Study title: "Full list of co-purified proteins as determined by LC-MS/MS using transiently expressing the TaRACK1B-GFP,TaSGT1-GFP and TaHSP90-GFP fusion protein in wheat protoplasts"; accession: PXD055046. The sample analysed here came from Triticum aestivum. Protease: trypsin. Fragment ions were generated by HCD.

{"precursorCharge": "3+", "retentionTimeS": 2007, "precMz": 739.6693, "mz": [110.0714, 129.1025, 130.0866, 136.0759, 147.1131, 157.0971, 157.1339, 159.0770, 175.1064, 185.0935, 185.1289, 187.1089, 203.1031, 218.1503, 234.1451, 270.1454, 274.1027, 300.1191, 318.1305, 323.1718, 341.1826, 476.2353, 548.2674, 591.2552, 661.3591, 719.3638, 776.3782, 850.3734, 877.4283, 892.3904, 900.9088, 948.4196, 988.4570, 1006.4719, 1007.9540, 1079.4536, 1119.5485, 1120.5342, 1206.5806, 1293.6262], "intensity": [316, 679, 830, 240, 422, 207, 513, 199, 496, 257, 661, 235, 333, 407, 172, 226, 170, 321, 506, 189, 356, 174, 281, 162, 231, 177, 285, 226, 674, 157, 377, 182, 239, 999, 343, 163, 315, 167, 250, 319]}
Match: unidentified